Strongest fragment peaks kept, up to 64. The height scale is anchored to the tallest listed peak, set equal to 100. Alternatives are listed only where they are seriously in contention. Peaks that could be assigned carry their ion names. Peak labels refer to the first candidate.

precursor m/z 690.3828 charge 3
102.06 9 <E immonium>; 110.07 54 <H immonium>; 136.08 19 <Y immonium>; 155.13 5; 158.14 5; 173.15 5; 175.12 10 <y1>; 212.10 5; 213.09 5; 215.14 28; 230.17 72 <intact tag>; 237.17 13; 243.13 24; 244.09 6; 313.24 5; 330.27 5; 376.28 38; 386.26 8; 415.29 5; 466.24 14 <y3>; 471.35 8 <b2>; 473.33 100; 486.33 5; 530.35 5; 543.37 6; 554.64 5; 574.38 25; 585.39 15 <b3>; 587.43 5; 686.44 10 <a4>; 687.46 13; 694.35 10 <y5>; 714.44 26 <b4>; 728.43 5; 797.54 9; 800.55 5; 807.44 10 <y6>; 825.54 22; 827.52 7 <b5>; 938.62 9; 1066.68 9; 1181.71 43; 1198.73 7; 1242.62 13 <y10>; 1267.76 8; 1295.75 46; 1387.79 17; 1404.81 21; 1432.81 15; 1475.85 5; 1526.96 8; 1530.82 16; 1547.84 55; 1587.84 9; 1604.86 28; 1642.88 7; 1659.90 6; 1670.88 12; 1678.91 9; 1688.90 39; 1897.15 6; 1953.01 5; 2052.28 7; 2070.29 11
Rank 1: LK[+229.1629]NEIPNSHILDQYR
Confidence: 95%
Also possible: none
Modifications: a TMT 6/10/11-plex tag on K2
Formula: C89[13C]4H150N25[15N]O27
Cleavages seen: 8 of 14
From protein: Cystathionine beta-synthase (CBS, P35520)
Protein positions: 210-224
Protein's organism: Homo sapiens
Precursor neutral mass: 2068.127 Da

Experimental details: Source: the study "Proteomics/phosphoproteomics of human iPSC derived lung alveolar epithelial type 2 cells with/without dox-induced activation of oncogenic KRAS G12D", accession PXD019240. The material is from Homo sapiens. Recorded for this sample: strain: iPSC line with NKX2-1 GFP and SFTPC tdTomato reporters; material: iPSC-derived alveolar epithelial type 2 cells; genotype: doxycycline-inducible KRAS G12D in AAVS1; extract: whole proteome; tmt mix: doxycycline vs vehicle. enzyme=trypsin. Instrument for these spectra: Q Exactive HF-X. These are deconvoluted peaks, so an ion of higher charge, the precursor included, can appear at its 1+ m/z.